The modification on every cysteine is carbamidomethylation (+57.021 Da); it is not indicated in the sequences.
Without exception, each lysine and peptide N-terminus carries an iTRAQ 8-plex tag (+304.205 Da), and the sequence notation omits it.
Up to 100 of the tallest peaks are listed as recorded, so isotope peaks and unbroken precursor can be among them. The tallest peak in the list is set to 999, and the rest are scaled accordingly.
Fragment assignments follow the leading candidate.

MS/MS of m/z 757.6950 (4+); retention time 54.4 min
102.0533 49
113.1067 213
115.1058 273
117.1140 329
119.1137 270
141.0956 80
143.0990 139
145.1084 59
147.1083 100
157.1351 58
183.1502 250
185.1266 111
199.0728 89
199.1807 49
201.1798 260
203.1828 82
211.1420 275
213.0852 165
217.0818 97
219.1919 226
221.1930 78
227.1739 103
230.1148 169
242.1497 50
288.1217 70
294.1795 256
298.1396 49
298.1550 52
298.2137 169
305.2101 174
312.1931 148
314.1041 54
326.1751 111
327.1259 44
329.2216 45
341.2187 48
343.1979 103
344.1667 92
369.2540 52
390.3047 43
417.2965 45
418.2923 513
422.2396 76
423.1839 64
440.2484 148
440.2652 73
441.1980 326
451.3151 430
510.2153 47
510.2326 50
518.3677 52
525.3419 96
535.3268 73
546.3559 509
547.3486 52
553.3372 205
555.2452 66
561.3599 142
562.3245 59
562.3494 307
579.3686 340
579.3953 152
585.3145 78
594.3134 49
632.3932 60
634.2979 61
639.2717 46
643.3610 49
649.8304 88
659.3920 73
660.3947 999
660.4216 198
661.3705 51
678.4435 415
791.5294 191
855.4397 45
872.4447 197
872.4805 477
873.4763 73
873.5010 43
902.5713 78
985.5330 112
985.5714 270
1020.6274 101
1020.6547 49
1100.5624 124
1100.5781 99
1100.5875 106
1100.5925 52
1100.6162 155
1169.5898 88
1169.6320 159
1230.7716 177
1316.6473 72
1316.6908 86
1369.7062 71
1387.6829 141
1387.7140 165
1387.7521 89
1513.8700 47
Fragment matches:
y1	451.3151
y2	579.3686
y3	678.4435
y4	791.5294
y6	1020.6274
y8	1230.7716
b1	418.2923
b2	546.3559
b3	660.3947
b5	872.4805
b6	985.5714
b7	1100.5875
b9	1316.6473
b10	1387.7140
y2-NH3	562.3494
y5-NH3	902.5713
b3-NH3	643.3610
b5-NH3	855.4397
b8-H2O	1169.5898
b10-H2O	1369.7062
a1	390.3047
a2	518.3677
a3	632.3932
internal-AL-CO	157.1351
internal-LP-CO	183.1502
internal-AL	185.1266
internal-SE-H2O	199.0728
internal-LL-CO	199.1807
internal-LP	211.1420
internal-PD	213.0852
internal-SE	217.0818
internal-LL	227.1739
internal-TQ	230.1148
internal-QL	242.1497
internal-PLT-H2O	294.1795
internal-ALL	298.2137
internal-PLT	312.1931
internal-QLV	341.2187
internal-LTQ	343.1979
internal-PLTQ	440.2484
internal-PDLD	441.1980
internal-PLTQL	553.3372
Imm-E	102.0533
intact tag	305.2101
tag reporter	113.1067
tag reporter	115.1058
tag reporter	117.1140
tag reporter	119.1137
b5 13C	873.4763
Ranked matches: {"LQNPDLDSEALLALPLTQLVQK": "high"}
Calculated monoisotopic mass: 3026.7477 Da
Share of listed intensity explained: 68%
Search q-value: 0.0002
Source protein: fatty acid amide hydrolase (FAAH, A0ABI8A8D0)
Residues whose order the peaks leave open: P4-D5, S8-E9, L11-L14, P15-L16, T17-Q18

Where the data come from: The biological material was derived from Felis catus. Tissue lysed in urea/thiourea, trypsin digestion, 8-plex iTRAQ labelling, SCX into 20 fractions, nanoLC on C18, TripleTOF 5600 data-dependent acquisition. Sample conditions: time: 7 days post-infection. The digestion used trypsin. For these measurements the instrument was TripleTOF 5600.